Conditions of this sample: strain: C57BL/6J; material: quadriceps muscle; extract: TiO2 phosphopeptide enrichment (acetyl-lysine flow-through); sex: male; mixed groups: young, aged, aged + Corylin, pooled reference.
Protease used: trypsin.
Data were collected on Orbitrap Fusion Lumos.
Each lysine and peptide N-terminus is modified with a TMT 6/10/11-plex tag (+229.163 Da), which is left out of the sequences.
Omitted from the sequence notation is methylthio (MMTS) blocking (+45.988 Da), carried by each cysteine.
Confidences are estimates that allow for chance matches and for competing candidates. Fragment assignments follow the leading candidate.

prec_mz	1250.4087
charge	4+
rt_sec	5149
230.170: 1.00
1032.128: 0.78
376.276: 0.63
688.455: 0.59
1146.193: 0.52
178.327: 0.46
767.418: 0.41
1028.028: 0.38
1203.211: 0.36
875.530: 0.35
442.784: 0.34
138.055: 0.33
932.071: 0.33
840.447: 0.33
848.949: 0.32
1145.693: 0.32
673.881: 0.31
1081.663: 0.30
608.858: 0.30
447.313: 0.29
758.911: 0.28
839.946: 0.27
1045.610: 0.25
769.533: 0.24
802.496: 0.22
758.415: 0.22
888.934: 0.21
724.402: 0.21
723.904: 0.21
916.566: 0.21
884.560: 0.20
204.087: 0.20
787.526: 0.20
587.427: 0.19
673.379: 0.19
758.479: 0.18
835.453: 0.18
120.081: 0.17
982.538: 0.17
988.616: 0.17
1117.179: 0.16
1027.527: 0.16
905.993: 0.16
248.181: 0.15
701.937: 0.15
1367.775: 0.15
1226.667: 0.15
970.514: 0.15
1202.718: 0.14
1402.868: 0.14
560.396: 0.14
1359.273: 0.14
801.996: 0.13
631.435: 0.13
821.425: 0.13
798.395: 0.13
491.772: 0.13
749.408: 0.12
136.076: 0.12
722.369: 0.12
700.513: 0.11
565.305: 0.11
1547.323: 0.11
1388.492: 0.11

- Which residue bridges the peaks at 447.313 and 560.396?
  For a gap of 113.083, the match is leucine or isoleucine (L/I), with residue mass 113.084.

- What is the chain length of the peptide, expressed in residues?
  37 residues in total.

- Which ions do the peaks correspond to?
  120.081: immonium F
136.076: immonium Y
230.170: tag ion
376.276: y1
442.784: b4-98(2+)
447.313: y2
491.772: b4(2+)
560.396: y3
565.305: b5(2+)
587.427: b1
608.858: b7-98(2+)
631.435: y4
673.379: b8-98(2+)
673.881: b8-98(2+) iso1
688.455: y5
700.513: b2
701.937: y9(2+)
722.369: b8(2+)
723.904: b9-98(2+)
724.402: b9-98(2+) iso1
758.479: y10(2+)
767.418: b10-98(2+)
769.533: b3-98
787.526: y6
801.996: y11(2+)
802.496: y11(2+) iso1
848.949: b11-98(2+)
875.530: y12(2+)
884.560: b4-98
888.934: b11-18(2+)
916.566: y7
932.071: y13(2+)
982.538: b4
988.616: y14(2+)
1027.527: b14-98(2+)
1028.028: b14-98(2+) iso1
1032.128: y15(2+)
1045.610: y8
1081.663: y16(2+)
1117.179: y17(2+)
1145.693: y18(2+)
1146.193: y18(2+) iso1
1202.718: y19(2+)
1203.211: y19(2+) iso1
1402.868: y9

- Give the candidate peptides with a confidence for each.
  #1 KLS(ph)DFGQETSYIEDNSNQNGAVSLIFSLKEEVGALAK (99%)

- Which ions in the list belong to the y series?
  y1, y2, y3, y4, y5, y6, y7, y8, y9, y10, y11, y12, y13, y14, y15, y16, y17, y18 and y19.